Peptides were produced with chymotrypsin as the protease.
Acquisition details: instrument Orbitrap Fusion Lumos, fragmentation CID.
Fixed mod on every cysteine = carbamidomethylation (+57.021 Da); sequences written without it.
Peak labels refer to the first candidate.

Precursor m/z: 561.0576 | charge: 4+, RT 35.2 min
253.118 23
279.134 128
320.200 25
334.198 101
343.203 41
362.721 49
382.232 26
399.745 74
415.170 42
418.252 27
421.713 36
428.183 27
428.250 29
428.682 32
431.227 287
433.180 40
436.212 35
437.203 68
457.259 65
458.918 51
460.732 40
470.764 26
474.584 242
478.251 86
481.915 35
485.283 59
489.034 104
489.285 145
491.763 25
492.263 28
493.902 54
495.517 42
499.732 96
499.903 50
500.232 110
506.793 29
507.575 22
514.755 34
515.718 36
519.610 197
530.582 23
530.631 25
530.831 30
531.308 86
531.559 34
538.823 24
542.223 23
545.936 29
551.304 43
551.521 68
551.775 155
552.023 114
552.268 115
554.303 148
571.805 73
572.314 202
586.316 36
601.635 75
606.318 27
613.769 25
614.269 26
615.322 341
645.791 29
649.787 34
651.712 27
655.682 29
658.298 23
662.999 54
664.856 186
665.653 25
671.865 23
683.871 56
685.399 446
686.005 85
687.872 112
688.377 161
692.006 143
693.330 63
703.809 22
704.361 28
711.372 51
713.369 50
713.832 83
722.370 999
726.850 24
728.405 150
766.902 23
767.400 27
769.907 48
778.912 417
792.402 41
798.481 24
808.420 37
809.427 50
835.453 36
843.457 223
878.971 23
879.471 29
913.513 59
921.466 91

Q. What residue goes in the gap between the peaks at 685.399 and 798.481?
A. The observed gap, 113.082, agrees with the residue mass of leucine or isoleucine (L/I), 113.084.

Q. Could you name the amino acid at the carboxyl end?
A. Tyrosine, symbol Y.

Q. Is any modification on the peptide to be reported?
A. No, none to report.

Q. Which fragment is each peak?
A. y6++ at 362.721, y10++ at 571.805, y11++ at 615.322, y12++ at 664.856, y13++ at 722.370, y13+++ at 481.915, y14++ at 778.912, y14+++ at 519.610, y15++ at 835.453, y16++ at 878.971, y16+++ at 586.316, b5 at 485.283, b6 at 572.314, b7 at 685.399, b8 at 798.481, b8++ at 399.745, b9 at 913.513, b9++ at 457.259, b10++ at 506.793, y11-H2O++ at 606.318, y13-H2O++ at 713.369, y14-H2O++ at 769.907, b6-H2O at 554.303, b7-H2O++ at 334.198, y16++ iso1 at 879.471

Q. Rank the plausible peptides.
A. RVSAASLLDVSTTTDKKGKTY
Posterior probability: 99%
Competing matches: n/a